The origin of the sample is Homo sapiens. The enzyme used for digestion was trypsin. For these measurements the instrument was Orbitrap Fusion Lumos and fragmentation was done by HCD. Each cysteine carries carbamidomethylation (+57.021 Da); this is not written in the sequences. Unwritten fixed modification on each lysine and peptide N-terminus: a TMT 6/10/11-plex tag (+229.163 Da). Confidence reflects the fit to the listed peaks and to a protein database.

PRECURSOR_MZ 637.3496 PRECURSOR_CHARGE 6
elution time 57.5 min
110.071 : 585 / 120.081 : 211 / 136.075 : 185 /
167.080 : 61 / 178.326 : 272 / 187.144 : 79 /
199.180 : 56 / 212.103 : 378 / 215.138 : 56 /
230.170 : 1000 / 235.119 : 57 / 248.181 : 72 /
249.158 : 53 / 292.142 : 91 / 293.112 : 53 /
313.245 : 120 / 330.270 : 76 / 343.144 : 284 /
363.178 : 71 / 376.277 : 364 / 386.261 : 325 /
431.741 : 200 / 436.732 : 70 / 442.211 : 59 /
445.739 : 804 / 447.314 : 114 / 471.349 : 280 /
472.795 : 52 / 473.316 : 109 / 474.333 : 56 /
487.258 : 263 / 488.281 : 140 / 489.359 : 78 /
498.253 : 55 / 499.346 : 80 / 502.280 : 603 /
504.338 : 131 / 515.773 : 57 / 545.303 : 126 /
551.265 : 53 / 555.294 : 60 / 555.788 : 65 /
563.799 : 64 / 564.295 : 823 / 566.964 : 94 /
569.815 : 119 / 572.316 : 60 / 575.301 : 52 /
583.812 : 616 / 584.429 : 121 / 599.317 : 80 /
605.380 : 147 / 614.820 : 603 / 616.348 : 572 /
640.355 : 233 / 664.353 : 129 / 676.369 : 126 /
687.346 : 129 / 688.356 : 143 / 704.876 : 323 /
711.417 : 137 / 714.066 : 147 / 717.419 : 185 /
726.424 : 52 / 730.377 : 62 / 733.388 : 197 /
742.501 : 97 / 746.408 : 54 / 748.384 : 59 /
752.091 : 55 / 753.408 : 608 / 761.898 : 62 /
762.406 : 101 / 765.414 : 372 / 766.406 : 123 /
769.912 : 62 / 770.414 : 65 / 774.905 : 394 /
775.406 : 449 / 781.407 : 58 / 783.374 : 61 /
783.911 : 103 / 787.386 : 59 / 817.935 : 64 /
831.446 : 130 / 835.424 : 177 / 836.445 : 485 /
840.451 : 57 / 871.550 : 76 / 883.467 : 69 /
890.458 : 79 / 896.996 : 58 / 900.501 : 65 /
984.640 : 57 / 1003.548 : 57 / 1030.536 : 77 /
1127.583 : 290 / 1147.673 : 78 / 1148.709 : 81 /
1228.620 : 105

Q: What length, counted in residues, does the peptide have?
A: 28 residues long.

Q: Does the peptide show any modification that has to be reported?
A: None.

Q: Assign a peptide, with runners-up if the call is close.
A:
1. ALSDHHIYLEGTLLKPNMVTPGHACTQK: 0.99

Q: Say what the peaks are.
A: 110.071 -> immonium H, 136.075 -> immonium Y, 187.144 -> int. TL-CO, 212.103 -> int. PN, 215.138 -> int. TL, 230.170 -> intact tag, 292.142 -> int. PGH, 343.144 -> int. PNM, 363.178 -> int. PGHA, 376.277 -> y1, 436.732 -> b6-H2O²⁺, 442.211 -> int. PNMV, 445.739 -> b6²⁺, 471.349 -> int. LK, 487.258 -> y6²⁺, 502.280 -> b7²⁺, 504.338 -> y2, 515.773 -> y7²⁺, 555.294 -> y8-H2O²⁺, 555.788 -> y8-NH3²⁺, 564.295 -> y8²⁺, 583.812 -> b8²⁺, 605.380 -> y3, 614.820 -> y9²⁺, 616.348 -> b4, 640.355 -> b9²⁺, 664.353 -> y10²⁺, 676.369 -> y14³⁺, 704.876 -> b10²⁺, 714.066 -> y15³⁺, 717.419 -> b15³⁺, 733.388 -> b11²⁺, 748.384 -> y4-NH3, 753.408 -> b5, 765.414 -> y4, 774.905 -> b12-H2O²⁺, 775.406 -> b12-H2O²⁺ M+1, 783.911 -> b12²⁺, 835.424 -> y13²⁺, 836.445 -> y5, 840.451 -> b13²⁺, 896.996 -> b14²⁺, 1003.548 -> b7, 1030.536 -> y7, 1127.583 -> y8, 1228.620 -> y9

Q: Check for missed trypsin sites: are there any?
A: None present.

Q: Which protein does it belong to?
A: Fructose-bisphosphate aldolase A (ALDOA, P04075), residues 216 to 243.

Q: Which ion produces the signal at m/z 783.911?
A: The m/z 783.911 peak is b12²⁺, meaning the first 12 residues (ALSDHHIYLEGT), charge 2+.

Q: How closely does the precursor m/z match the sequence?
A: The mass error is -1.1 ppm, as the calculated m/z is 637.3503.